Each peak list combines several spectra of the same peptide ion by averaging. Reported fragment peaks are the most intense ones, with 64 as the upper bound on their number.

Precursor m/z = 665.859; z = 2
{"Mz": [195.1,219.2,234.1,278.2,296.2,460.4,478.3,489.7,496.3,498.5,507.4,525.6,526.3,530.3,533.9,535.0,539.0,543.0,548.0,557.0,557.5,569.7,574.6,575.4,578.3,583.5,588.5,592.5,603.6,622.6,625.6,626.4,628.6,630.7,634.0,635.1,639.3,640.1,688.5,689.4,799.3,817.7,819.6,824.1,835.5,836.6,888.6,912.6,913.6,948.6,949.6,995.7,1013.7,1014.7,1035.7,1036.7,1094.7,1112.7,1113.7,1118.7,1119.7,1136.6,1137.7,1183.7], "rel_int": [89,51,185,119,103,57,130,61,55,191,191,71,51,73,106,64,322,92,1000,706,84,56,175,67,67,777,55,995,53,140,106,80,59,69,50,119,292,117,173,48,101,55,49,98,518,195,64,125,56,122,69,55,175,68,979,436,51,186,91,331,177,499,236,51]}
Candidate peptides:
1. GHTSIFRLTVAE - 0.99
Monoisotopic mass: 1329.7041 Da
Bonds covered: 9 of 11
Species: Schizosaccharomyces pombe
Assignments: b2 = 195.1, y2 = 219.2, b3-H2O = 278.2, b3 = 296.2, b5-H2O = 478.3, b5 = 496.3, b9 2+ = 507.4, b10 2+ = 557.0, b11 2+ = 592.5, y6 = 688.5, y6 M+1 = 689.4, y7 = 835.5, y7 M+1 = 836.6, b8 = 912.6, b8 M+1 = 913.6, y8 = 948.6, y8 M+1 = 949.6, b9-H2O = 995.7, b9 = 1013.7, b9 M+1 = 1014.7, y9 = 1035.7, y9 M+1 = 1036.7, b10-H2O = 1094.7, b10 = 1112.7, b10 M+1 = 1113.7, y10 = 1136.6, y10 M+1 = 1137.7, b11 = 1183.7

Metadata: Organism: Schizosaccharomyces pombe. For these spectra the fragmentation method was CID. MS2 resolution: low (0.5 m/z tolerance).